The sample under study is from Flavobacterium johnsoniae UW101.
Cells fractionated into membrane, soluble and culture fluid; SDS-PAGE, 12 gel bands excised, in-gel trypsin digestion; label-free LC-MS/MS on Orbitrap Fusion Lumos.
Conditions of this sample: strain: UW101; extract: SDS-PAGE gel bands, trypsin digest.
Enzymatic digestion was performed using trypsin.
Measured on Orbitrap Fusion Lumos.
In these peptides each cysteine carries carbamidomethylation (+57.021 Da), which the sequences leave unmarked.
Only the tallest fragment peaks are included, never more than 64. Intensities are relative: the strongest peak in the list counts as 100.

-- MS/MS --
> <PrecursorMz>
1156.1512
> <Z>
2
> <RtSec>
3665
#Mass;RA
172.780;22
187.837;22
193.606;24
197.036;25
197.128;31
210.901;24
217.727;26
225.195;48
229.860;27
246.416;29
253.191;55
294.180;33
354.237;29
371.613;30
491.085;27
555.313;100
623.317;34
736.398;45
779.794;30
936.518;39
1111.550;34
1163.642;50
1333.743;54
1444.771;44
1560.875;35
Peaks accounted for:
- int PV, 197.13
- a2, 225.20
- b2, 253.19
- y2, 294.18
- b3, 354.24
- b5, 555.31
- y5, 623.32
- y6, 736.40
- y8, 936.52
- y10, 1163.64
- y12, 1333.74
- y13-NH3, 1444.77
- y14, 1560.88
Top candidate: (+26.02)-IITNSPVVQGINISLLNTNFK
Match probability: 85%
PTMs: an acetaldehyde adduct on the N-terminus; Bond coverage: 10 of 20; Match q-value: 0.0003; Protein: TonB-dependent receptor, plug (Fjoh_0928, A5FLE9); Observed mass: 2310.288 Da